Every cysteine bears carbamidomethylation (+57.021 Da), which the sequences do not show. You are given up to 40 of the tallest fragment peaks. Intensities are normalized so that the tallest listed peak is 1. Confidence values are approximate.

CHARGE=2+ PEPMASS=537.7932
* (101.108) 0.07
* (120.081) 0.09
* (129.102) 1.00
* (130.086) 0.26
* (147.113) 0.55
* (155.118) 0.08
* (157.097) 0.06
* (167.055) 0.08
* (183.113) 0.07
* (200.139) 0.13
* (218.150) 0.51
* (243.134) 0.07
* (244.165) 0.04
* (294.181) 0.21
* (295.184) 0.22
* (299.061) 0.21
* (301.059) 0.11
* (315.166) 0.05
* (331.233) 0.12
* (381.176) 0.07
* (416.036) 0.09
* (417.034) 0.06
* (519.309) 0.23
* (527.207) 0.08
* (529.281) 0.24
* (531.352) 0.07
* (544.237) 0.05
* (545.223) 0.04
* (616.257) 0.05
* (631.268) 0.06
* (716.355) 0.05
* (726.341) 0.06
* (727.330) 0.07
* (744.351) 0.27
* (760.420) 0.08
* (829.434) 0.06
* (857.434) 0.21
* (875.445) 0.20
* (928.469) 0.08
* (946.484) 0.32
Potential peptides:
1) KADNDSLIAK (firm)
Formula: C45H79N13O17 | Error: +0.1 ppm | Explained intensity: 72% | Bond coverage: 8 of 9 | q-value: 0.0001 | Measured neutral mass: 1073.572 Da | Order taken from the database: N4-D5
Identified fragments:
129.102  y(1)-18
147.113  y(1)
218.150  y(2)
946.484  y(9)
744.351  b(7)
130.086  y(1)-17
529.281  precursor-17^2
857.434  b(8)
875.445  y(8)
200.139  b(2)
331.233  y(3)
760.420  y(7)
527.207  b(5)-17
928.469  b(9)
531.352  y(5)
727.330  b(7)-17
101.108  a(1)
183.113  b(2)-17
726.341  b(7)-18
631.268  b(6)
315.166  b(3)
544.237  b(5)
716.355  a(7)

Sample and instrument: The sample analysed here came from Marchantia polymorpha. The sample: run type: fraction series; material: thallus with rhizoids; pooled conditions: Tak-1, Tak-2, Mpfer-1, Mpmri-1; extract: strong cation exchange fractionation; fraction: SCX fraction 6. Cleaved with trypsin. The fragmentation method was HCD, and the measurements were made on Q Exactive Plus.